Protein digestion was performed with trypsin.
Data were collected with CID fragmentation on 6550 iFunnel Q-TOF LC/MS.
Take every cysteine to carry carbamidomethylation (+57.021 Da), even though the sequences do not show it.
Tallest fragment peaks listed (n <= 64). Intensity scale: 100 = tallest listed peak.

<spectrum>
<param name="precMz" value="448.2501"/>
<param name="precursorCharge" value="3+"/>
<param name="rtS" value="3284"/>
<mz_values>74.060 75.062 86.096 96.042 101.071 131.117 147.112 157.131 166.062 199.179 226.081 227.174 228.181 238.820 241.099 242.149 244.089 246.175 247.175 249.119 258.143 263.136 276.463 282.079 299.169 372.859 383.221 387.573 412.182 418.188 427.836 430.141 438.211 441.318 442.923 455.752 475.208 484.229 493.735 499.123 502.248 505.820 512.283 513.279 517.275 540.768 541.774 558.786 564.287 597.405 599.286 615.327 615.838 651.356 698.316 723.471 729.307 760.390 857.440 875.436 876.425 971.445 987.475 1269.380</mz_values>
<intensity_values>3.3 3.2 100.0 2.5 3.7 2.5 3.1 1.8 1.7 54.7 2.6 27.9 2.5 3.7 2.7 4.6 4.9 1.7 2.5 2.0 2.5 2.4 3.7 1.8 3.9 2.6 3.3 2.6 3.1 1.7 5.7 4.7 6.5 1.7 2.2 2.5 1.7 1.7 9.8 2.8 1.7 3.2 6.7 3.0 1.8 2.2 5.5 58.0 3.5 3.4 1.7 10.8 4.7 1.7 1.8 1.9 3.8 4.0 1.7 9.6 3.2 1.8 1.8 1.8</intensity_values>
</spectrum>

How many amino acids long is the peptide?
The peptide is 11 residues long.

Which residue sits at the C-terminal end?
K, lysine.

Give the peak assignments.
74.06 y1++, 86.10 immonium L/I, 101.07 immonium Q, 147.11 y1, 199.18 a2, 227.17 b2, 242.15 internal LQ, 372.86 y9+++, 438.21 y7++, 493.74 y8-NH3++, 502.25 y8++, 512.28 y4, 540.77 b9-NH3++, 558.79 y9++, 615.33 y10++, 760.39 y6, 875.44 y7

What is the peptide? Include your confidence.
LLLQDTFHEVK
Posterior probability: 0.99